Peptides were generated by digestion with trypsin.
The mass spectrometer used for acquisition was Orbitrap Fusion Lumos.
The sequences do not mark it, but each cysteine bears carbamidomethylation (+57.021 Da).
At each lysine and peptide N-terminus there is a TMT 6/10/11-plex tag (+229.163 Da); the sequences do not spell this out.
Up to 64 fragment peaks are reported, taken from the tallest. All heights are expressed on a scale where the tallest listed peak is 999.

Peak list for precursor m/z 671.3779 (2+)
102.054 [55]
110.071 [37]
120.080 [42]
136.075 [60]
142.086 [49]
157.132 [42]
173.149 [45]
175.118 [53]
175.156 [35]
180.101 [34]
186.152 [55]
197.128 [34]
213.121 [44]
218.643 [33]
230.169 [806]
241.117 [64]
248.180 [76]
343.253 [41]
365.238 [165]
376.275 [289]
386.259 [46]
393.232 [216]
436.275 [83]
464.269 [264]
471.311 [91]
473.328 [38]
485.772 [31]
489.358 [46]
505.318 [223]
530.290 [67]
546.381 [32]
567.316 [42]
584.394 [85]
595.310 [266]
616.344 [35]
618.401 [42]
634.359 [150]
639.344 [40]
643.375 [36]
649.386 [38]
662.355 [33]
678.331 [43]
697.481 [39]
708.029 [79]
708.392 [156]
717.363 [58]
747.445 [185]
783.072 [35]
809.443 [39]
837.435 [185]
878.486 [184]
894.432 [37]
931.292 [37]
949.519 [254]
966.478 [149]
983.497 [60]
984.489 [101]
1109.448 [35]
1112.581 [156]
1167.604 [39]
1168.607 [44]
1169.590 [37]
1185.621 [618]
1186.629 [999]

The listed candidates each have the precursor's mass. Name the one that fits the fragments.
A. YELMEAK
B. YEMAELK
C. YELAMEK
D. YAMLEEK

D; YAMLEEK. Ion types: b and y; matched: 4 for A, 6 for B, 6 for C and 12 for D.

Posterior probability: 99%
Annotation: 102.054 is imm. E, 136.075 is imm. Y, 230.169 is intact tag, 365.238 is a1+, 376.275 is y1+, 393.232 is b1+, 436.275 is a2+, 464.269 is b2+, 505.318 is y2+, 567.316 is a3+, 595.310 is b3+, 616.344 is y3-H2O+, 634.359 is y3+, 708.392 is b4+, 747.445 is y4+, 809.443 is a5+, 837.435 is b5+, 878.486 is y5+, 949.519 is y6+, 966.478 is b6+